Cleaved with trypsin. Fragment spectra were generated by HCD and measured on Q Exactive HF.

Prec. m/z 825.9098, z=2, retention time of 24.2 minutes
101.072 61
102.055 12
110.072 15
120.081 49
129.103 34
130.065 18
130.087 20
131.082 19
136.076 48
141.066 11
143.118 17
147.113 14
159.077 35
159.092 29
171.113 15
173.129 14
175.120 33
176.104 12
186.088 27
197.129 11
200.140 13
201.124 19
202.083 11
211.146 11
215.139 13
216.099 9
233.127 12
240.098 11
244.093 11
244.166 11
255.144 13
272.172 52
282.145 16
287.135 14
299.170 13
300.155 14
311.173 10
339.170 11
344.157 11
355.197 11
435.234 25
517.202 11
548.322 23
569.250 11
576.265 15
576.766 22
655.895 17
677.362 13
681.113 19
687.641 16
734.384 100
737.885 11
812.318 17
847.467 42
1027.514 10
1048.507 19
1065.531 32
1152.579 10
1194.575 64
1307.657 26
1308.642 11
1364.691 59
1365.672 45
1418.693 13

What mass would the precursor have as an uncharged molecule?
Neutral mass = 2 × (m/z − 1.00728) = 1649.805 Da.

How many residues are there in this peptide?
14 residues in total.

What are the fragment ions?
[(175.12, "y1 +R"), (272.17, "y2 +P"), (435.23, "y3 +Y"), (548.32, "y4 +I"), (677.36, "y5 +E"), (734.38, "y6 +G"), (847.47, "y7 +I"), (1065.53, "y8 +W(+31.99)"), (1194.58, "y9 +E"), (1307.66, "y10 +L"), (1364.69, "y11 +G"), (159.08, "b2 +TG"), (287.14, "b3 +Q"), (344.16, "b4 +G"), (255.14, "y2-NH3"), (1048.51, "y8-NH3"), (141.07, "b2-H2O"), (569.25, "b6-NH3"), (131.08, "a2"), (143.12, "int. GL-CO"), (171.11, "int. GL"), (186.09, "int. GQ"), (282.15, "int. GLE-H2O"), (299.17, "int. QGL"), (300.16, "int. GLE"), (101.07, "Q immonium"), (102.06, "E immonium"), (136.08, "Y immonium"), (159.09, "W immonium")]

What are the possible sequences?
TGQGLEW(+31.99)IGEIYPR - 90%

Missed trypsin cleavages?
None were missed.

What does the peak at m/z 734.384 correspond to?
Ion: y6. m/z: 734.384. Corresponds to the last 6 residues (GEIYPR), charge 1+.

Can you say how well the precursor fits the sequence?
The expected m/z is 825.9097, making the error +0.1 ppm.